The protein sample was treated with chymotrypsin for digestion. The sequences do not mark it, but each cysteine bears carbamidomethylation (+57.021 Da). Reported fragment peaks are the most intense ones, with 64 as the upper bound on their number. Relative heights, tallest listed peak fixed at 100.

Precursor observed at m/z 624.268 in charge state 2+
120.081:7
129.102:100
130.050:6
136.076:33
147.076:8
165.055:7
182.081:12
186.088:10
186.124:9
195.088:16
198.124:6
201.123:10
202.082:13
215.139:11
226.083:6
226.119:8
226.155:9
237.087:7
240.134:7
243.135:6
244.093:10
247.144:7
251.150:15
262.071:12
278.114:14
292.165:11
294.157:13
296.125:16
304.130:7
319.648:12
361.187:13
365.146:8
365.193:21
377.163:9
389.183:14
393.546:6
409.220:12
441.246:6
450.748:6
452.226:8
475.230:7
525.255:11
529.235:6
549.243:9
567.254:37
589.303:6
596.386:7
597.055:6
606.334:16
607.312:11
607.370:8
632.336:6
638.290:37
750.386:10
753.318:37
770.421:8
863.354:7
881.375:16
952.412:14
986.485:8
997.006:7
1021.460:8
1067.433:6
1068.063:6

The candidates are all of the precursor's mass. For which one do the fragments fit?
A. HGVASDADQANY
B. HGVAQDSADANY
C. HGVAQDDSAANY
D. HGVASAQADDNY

Pick A, HGVASDADQANY. Matched b and y fragment ions: 13 for A, 7 for B, 7 for C and 7 for D.

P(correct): 99%
Fragment assignments:
- imm(Y), 136.076
- y1, 182.081
- b2, 195.088
- y2-H2O, 278.114
- b3, 294.157
- y2, 296.125
- b7 2+, 319.648
- b4, 365.193
- b8 2+, 377.163
- b5, 452.226
- b6-H2O, 549.243
- b6, 567.254
- b7, 638.290
- b8, 753.318
- b9, 881.375
- b10, 952.412